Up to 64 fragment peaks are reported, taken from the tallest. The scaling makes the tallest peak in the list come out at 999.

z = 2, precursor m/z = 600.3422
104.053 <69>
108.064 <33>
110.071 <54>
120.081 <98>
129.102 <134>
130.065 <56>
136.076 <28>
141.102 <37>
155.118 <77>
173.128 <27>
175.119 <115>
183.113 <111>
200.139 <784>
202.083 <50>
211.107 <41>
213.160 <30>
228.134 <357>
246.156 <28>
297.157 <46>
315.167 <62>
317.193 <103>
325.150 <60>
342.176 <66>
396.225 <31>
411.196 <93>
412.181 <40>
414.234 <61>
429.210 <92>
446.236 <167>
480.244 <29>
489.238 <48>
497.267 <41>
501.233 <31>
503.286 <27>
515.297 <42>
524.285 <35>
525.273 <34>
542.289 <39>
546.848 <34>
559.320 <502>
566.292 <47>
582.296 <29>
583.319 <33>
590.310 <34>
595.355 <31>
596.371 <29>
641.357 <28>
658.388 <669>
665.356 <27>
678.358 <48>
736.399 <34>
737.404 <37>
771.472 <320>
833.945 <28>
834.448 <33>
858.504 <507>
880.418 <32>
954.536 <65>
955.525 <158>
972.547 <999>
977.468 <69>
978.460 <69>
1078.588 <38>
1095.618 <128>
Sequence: NLNSLVIEAAR [very strong, 99%]
Modifications: none
Formula: C51H90N16O17
Share of listed intensity explained: 75%
Bonds covered: 9 of 10
Order not shown by the fragments: N1-L2
Peak identities:
ion	m/z
y1+	175.119
y2+	246.156
y3+	317.193
y4+	446.236
y5+	559.320
y6+	658.388
y7+	771.472
y8+	858.504
y9+	972.547
b2+	228.134
b3+	342.176
b4+	429.210
b5+	542.289
b6+	641.357
y9-NH3+	955.525
b2-NH3+	211.107
b3-NH3+	325.150
b4-H2O+	411.196
b4-NH3+	412.181
b5-H2O+	524.285
a2+	200.139
int NS	202.083
int LV	213.160
int LNS-H2O	297.157
int LNS	315.167
int NSLV	414.234

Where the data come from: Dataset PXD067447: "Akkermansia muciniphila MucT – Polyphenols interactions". This one is from Akkermansia muciniphila ATCC BAA-835. Experimental condition: strain: MucT (ATCC BAA-835); material: cells; medium: basal medium; treatment: vehicle control; time: 12 h. The digestion used trypsin. The mass spectrometer used was Orbitrap Exploris 480, with HCD as the fragmentation method.